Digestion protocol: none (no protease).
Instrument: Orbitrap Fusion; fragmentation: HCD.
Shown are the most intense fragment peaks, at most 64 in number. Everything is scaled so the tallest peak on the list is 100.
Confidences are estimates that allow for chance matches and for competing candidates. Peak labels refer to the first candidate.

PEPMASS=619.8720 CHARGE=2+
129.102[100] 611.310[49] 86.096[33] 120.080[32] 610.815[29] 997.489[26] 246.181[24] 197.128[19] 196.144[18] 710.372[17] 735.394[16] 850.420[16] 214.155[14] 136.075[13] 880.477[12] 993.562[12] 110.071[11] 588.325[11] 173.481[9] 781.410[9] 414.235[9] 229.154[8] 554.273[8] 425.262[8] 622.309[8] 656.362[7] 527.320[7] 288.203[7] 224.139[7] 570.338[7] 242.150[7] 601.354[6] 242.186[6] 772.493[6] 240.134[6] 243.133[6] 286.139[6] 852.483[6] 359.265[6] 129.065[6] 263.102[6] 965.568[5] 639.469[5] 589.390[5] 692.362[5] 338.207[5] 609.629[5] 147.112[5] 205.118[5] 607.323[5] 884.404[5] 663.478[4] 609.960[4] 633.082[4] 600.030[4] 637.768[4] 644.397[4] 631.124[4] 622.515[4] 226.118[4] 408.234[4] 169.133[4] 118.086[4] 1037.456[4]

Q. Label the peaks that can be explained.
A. 86.096 [Imm-L/I], 246.181 [y2], 197.128 [a2], 710.372 [b6], 880.477 [b8], 993.562 [b9], 781.410 [b7], 414.235 [int KDAV], 229.154 [y2-NH3], 772.493 [y7], 286.139 [int DAV], 852.483 [a8], 359.265 [y3], 965.568 [a9], 692.362 [b6-H2O], 338.207 [b3], 644.397 [y6], 118.086 [y1]

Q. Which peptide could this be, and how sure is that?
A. (-17.03)-QILEKDAVIKV (prob. 99%)

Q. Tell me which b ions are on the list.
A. b3, b6, b7, b8 and b9.

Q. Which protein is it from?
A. Angiomotin-like protein 2 (AMOTL2, Q9Y2J4), residues 635 to 645.